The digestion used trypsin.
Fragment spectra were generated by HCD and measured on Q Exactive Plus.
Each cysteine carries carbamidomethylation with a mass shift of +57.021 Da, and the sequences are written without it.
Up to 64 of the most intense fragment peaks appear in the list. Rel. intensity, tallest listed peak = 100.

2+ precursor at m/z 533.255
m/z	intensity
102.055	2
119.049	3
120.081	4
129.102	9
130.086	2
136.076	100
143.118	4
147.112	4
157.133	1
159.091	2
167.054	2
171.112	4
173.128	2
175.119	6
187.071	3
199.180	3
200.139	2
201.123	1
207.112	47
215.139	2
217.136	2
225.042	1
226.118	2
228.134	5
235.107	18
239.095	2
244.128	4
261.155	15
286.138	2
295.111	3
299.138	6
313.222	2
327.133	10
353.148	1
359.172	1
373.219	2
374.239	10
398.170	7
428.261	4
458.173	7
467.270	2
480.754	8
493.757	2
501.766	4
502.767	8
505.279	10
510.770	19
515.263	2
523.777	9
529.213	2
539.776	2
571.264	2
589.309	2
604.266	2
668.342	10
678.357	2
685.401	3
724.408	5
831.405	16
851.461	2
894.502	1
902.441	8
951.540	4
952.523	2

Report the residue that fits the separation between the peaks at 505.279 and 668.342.
The match is tyrosine (Y): gap 163.063, residue mass 163.063.

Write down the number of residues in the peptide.
8 amino acid residues.

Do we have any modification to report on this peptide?
None to report.

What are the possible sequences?
YAYYMINK
Est. probability: 99%

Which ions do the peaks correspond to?
| m/z | ion |
|---|---|
| 147.112 | y1 |
| 261.155 | y2 |
| 374.239 | y3 |
| 505.279 | y4 |
| 668.342 | y5 |
| 831.405 | y6 |
| 902.441 | y7 |
| 235.107 | b2 |
| 398.170 | b3 |
| 129.102 | y1-H2O |
| 130.086 | y1-NH3 |
| 244.128 | y2-NH3 |
| 207.112 | a2 |
| 200.139 | IN-CO internal |
| 228.134 | IN internal |
| 295.111 | YM internal |
| 299.138 | YY-CO internal |
| 327.133 | YY internal |
| 359.172 | MIN internal |
| 458.173 | YYM internal |
| 529.213 | AYYM internal |
| 136.076 | imm. Y |

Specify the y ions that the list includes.
y1, y2, y3, y4, y5, y6 and y7.

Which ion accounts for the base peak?
At m/z 136.076 the ion is imm. Y, which denotes the immonium ion of tyrosine.

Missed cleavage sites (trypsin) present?
Count: 0.